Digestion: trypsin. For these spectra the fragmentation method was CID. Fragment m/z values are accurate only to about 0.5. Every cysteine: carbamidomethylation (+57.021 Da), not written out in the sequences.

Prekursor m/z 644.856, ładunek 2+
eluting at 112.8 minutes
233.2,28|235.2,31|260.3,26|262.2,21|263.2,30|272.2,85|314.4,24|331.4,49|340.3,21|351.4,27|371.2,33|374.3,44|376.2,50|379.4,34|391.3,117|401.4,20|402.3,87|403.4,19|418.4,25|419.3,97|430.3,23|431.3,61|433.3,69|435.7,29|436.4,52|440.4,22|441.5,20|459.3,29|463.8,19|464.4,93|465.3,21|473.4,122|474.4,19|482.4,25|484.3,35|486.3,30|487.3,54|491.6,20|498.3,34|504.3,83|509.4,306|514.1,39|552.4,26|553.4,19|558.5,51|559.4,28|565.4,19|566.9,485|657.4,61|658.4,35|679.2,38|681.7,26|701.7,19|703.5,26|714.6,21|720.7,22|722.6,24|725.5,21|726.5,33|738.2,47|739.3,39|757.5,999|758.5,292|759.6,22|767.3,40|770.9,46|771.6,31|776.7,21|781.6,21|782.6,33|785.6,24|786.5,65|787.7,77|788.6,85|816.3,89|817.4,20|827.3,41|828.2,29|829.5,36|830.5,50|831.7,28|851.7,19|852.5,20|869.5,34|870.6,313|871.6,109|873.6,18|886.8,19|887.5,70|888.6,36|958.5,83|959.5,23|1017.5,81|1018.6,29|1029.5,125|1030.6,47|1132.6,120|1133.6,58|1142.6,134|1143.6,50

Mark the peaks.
{"260.3": "y2", "272.2": "b3", "331.4": "y3", "391.3": "a4", "402.3": "y4", "403.4": "y4 13C", "419.3": "b4", "473.4": "y5", "474.4": "y5 13C", "504.3": "a5", "509.4": "y9++", "566.9": "y10++", "757.5": "y7", "758.5": "y7 13C", "816.3": "b7", "817.4": "b7 13C", "869.5": "b8-H2O", "870.6": "y8", "871.6": "y8 13C", "887.5": "b8", "888.6": "b8 13C", "958.5": "b9", "959.5": "b9 13C", "1017.5": "y9", "1018.6": "y9 13C", "1029.5": "b10", "1030.6": "b10 13C", "1132.6": "y10", "1133.6": "y10 13C", "1142.6": "b11", "1143.6": "b11 13C"}

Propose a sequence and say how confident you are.
GVDFIFHAAALK
Probability correct: 0.99